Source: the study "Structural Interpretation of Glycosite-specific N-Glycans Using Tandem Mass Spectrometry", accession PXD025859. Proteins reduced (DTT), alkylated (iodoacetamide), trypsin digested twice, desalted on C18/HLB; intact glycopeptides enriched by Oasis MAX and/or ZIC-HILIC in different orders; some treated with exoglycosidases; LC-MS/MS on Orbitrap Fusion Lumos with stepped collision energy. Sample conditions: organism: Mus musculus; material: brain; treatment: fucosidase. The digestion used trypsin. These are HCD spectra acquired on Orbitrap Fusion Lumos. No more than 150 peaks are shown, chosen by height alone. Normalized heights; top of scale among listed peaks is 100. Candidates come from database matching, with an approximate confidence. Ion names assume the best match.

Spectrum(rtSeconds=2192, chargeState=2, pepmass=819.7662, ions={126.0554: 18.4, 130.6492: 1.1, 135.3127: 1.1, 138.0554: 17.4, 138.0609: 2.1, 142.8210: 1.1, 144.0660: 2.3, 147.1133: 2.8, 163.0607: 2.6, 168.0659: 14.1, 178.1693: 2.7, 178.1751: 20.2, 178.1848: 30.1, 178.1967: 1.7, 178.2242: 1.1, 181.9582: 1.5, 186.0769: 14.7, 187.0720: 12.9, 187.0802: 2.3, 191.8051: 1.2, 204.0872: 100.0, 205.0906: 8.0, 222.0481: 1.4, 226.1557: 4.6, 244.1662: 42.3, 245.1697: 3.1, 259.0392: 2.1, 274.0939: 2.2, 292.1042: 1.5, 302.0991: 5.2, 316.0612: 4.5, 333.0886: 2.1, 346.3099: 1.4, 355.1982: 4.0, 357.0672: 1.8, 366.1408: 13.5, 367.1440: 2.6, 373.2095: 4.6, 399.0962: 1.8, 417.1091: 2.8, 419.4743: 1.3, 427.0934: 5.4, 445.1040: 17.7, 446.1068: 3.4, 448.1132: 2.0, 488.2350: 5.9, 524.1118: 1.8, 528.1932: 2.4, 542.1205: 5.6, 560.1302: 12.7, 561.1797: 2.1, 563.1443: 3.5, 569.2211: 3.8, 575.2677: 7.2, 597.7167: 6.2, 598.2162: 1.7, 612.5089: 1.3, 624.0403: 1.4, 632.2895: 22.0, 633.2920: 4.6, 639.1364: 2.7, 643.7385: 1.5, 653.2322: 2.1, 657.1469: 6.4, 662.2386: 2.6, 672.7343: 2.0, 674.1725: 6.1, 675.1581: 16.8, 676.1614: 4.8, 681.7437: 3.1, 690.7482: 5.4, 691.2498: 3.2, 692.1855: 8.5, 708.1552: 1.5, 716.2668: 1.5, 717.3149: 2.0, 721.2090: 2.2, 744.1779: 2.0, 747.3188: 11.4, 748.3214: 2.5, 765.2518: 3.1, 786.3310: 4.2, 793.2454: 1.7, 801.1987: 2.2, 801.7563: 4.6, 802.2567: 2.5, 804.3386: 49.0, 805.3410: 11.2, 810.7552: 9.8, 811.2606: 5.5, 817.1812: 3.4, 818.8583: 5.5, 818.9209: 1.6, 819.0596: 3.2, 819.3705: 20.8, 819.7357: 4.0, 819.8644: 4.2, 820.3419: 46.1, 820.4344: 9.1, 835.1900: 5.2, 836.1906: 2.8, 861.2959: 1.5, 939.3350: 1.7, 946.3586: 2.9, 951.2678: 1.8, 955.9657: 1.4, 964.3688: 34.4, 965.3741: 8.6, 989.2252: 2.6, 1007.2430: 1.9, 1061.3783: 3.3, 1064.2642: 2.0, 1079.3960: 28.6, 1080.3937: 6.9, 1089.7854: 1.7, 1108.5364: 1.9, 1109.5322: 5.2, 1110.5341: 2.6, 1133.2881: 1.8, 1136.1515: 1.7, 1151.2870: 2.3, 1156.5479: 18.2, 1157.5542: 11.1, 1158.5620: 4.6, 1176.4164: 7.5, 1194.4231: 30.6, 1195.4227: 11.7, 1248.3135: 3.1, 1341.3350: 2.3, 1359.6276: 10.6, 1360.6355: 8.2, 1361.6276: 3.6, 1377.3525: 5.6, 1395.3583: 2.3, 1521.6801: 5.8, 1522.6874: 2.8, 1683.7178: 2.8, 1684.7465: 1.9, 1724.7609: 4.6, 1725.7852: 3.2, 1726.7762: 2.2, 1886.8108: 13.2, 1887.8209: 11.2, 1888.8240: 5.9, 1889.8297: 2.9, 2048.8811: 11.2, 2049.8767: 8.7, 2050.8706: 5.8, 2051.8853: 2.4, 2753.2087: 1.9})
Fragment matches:
mz,ion
147.1133,y1
187.0720,int. GE
226.1557,y2-H2O
244.1662,y2
245.1697,y2+i
259.0392,b2
302.0991,int. DGE
316.0612,b3
333.0886,int. DC[Carbamidomethyl]G
355.1982,y3-H2O
373.2095,y3
417.1091,a4
427.0934,b4-H2O
445.1040,b4
446.1068,b4+i
448.1132,int. DDC[Carbamidomethyl]G
488.2350,y4
542.1205,b5-H2O
560.1302,b5
575.2677,y5
597.7167,y11²⁺
598.2162,y11²⁺+i
632.2895,y6
633.2920,y6+i
653.2322,y12-H2O²⁺
657.1469,b6-H2O
662.2386,y12²⁺
675.1581,b6
676.1614,b6+i
681.7437,y13-H2O²⁺
690.7482,y13²⁺
691.2498,y13²⁺+i
747.3188,y7
748.3214,y7+i
786.3310,y8-H2O
804.3386,y8
805.3410,y8+i
810.7552,precursor-H2O²⁺
811.2606,precursor-H2O²⁺+i
817.1812,b7-H2O
835.1900,b7
836.1906,b7+i
946.3586,y9-H2O
964.3688,y9
965.3741,y9+i
989.2252,b9-H2O
1007.2430,b9
1061.3783,y10-H2O
1064.2642,b10
1079.3960,y10
1080.3937,y10+i
1133.2881,b11-H2O
1151.2870,b11
1176.4164,y11-H2O
1194.4231,y11
1195.4227,y11+i
1248.3135,b12-H2O
1377.3525,b13-H2O
1395.3583,b13
Likeliest peptide: C[Pyro-carbamidomethyl]DGEDDC[Carbamidomethyl]GDGSDEPK
Certainty: 75%
Measured neutral mass: 1637.518 Da